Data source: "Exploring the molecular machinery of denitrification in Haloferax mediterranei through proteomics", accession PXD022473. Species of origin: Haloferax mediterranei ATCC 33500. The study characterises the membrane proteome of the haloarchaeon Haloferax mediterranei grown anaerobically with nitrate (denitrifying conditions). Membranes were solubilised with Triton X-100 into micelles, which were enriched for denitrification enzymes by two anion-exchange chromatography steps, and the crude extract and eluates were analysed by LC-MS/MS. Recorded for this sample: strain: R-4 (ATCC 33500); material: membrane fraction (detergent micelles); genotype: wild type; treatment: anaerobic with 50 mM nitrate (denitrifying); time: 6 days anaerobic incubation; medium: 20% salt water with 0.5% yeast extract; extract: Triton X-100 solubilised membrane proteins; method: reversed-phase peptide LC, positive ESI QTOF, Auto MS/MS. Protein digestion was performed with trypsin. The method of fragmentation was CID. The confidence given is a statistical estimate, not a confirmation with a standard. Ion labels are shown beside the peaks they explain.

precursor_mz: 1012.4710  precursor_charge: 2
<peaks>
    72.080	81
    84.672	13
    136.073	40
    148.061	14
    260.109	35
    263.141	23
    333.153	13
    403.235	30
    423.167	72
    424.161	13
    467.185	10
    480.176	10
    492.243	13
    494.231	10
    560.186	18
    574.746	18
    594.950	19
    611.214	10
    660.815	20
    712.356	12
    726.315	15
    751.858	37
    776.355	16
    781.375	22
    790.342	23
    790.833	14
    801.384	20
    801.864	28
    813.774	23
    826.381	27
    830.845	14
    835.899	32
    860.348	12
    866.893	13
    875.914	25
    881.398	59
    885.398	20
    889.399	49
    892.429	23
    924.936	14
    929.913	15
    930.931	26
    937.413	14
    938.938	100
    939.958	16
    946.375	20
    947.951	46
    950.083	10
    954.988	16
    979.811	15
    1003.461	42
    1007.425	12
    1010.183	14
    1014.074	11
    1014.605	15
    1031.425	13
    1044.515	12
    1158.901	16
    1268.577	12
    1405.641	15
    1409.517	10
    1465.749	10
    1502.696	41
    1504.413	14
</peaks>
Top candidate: no confident match